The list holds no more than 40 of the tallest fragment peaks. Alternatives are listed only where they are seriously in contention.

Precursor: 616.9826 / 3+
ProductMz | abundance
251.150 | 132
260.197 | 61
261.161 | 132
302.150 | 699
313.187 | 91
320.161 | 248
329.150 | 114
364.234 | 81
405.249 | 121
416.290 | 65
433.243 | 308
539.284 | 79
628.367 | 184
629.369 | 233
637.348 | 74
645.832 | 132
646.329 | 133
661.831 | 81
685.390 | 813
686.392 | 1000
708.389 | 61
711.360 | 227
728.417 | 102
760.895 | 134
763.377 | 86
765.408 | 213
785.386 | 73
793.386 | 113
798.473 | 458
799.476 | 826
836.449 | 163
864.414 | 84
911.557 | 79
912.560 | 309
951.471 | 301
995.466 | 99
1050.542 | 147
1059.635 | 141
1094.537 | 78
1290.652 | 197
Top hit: LHLAENDPRFEVVYF (high)
Mods: none; Chemical formula: C87H125N21O24; Precursor mass error: +2.9 ppm; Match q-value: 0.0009; Taxon: Myxococcus xanthus; Measured neutral mass: 1847.926 Da; Specificity: one end was not made by the enzyme; Residues whose order the peaks leave open: L1-H2, A4-D7, P8-E11, Y14-F15
Labelled peaks: [(251.150, "b2"), (329.150, "y2"), (364.234, "b3"), (661.831, "b11++"), (711.360, "b12++"), (760.895, "b13++"), (785.386, "y6-H2O"), (793.386, "b7")]

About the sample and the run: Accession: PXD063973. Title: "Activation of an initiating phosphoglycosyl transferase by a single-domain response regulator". Species sampled: Myxococcus xanthus DK 1622. Proteolytic enzyme: trypsin. The mass spectrometer used was Orbitrap Exploris 480, with HCD as the fragmentation method.